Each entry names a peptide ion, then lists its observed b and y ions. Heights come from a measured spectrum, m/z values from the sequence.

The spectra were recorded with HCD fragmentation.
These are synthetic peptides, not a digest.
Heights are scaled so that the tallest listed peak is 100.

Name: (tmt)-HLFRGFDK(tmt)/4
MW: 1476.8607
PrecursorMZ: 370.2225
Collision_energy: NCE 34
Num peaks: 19
184.118 33 b1^2
240.660 2 b2^2
261.832 6 b4^3
280.840 2 b5^3
314.194 1 b3^2
367.229 100 b1
376.276 59 y1
392.245 8 b4^2
420.756 7 b5^2
426.250 10 y5^2
480.313 26 b2
491.303 24 y2
499.785 65 y6^2
551.803 8 b7^2
556.327 28 y7^2
627.382 5 b3
638.371 6 y3
695.393 23 y4
851.494 1 y5

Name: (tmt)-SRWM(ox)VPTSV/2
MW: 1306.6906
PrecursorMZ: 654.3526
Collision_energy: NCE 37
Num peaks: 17
118.086 11 y1
205.118 58 y2
306.166 17 y3
317.202 6 b1
403.219 100 y4
403.713 27 b4^2
453.247 19 b5^2
473.303 18 b2
501.773 14 b6^2
502.287 12 y5
552.297 27 b7^2
595.813 20 b8^2
659.383 4 b3
806.418 8 b4
905.486 11 b5
991.503 2 y8
1103.587 1 b7

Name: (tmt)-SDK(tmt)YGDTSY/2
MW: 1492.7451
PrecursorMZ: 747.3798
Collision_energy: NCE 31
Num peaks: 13
182.081 2 y1
269.113 2 y2
317.202 3 b1
432.229 17 b2
476.779 5 b4^2
505.290 4 b5^2
562.803 100 b6^2
613.327 14 b7^2
656.843 19 b8^2
789.487 1 b3
1062.531 11 y7
1124.599 2 b6
1177.557 3 y8